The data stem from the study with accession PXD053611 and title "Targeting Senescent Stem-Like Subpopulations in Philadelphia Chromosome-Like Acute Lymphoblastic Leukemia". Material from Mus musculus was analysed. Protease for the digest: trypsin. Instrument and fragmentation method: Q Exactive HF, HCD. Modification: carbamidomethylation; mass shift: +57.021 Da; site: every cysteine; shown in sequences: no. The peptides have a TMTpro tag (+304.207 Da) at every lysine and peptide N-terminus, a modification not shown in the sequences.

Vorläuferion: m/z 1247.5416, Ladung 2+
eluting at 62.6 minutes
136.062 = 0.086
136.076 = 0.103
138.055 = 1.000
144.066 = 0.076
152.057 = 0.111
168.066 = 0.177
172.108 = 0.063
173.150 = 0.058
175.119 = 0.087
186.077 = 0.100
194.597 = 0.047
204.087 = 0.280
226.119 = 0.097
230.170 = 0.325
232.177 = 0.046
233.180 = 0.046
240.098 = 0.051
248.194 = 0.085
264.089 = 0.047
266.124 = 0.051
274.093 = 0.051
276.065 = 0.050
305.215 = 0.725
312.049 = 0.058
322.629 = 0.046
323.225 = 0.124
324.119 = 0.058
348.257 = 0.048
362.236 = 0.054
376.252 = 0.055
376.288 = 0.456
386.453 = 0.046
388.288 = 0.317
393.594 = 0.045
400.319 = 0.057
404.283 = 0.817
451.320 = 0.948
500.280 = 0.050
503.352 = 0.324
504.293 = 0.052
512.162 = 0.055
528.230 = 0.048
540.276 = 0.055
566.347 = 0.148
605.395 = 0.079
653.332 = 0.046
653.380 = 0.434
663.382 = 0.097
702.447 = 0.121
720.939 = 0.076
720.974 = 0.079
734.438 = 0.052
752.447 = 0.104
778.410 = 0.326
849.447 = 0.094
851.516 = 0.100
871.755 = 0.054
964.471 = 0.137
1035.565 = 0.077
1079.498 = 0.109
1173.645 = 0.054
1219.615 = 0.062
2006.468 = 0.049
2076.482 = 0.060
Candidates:
- VVCDADDS[Phospho]DS[Phospho]DVVSDK: 99%
Mods: phosphorylation on S8 and phosphorylation on S10
Chemical formula: C83[13C]14H160N20[15N]4O45P2S
Monoisotopic mass: 2493.0516 Da
Precursor error: +6.8 ppm
Bonds covered: 12 of 15
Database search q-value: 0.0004
From protein: Protein IWS1 homolog (Iws1, Q8C1D8)
Residues: 359-374
Taxon: Mus musculus
Measured neutral mass: 2493.069 Da
Annotation:
  276.065 int(CD)
  305.215 intact tag
  376.288 a_1
  404.283 b_1
  451.320 y_1
  503.352 b_2
  566.347 y_2
  653.380 y_3
  663.382 b_3
  734.438 y_4-H2O
  752.447 y_4
  778.410 b_4
  849.447 b_5
  851.516 y_5
  964.471 b_6
  1035.565 y_7-H3PO4
  1079.498 b_7